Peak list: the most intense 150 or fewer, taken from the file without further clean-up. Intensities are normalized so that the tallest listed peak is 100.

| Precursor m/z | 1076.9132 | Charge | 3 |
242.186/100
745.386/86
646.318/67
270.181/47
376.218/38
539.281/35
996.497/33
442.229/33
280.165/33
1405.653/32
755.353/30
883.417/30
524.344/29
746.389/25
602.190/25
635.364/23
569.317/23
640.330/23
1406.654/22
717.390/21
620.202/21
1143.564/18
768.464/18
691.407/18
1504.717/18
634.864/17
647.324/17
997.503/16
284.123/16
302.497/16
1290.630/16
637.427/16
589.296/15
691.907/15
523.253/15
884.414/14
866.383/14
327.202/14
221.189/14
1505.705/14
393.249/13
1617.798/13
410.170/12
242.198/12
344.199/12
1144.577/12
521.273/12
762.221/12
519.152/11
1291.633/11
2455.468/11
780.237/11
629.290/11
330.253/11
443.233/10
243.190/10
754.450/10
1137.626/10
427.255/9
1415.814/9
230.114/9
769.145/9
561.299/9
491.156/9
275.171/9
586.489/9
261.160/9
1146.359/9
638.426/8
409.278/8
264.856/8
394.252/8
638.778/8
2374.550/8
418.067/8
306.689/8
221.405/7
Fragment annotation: 275.171 (y2 +QK), 376.218 (y3 +T), 539.281 (y4 +Y), 640.330 (y5 +T), 755.353 (y6 +D), 883.417 (y7 +Q), 996.497 (y8 +I), 1143.564 (y9 +F), 1290.630 (y10 +F), 1405.653 (y11 +D), 1504.717 (y12 +V), 1617.798 (y13 +L), 270.181 (b2 +[Carbamidomethyl]-VI), 327.202 (b3 +G), 442.229 (b4 +D), 589.296 (b5 +F), 646.318 (b6 +G), 745.386 (b7 +V), 521.273 (y4-H2O), 866.383 (y7-NH3), 242.186 (a2), 561.299 (a5), 717.390 (a7), 230.114 (TQ internal), 261.160 (FI internal), 344.199 (IMV internal), 410.170 (DFF internal), 427.255 (VLVD internal), 523.253 (DFFI internal), 524.344 (PISIL internal), 637.427 (PISILI internal), 243.190 (a2 iso1), 443.233 (b4 iso1), 638.426 (PISILI internal iso1), 647.324 (b6 iso1), 746.389 (b7 iso1), 884.414 (y7 iso1), 997.503 (y8 iso1), 1144.577 (y9 iso1), 1291.633 (y10 iso1), 1406.654 (y11 iso1)
ID: [Carbamidomethyl]-VIGDFGVPISILIMVLVDFFIQDTYTQK (moderate)
Precursor neutral mass: 3227.718 Da

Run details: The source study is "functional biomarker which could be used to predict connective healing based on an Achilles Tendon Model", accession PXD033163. Source organism: Homo sapiens. Recorded for this sample: material: Achilles tendon biopsy; clinical group: acute Achilles tendon rupture; method: C18 nanoLC, Q Exactive HF, data-dependent HCD. Enzymatic digestion was performed using trypsin. Fragmentation: HCD.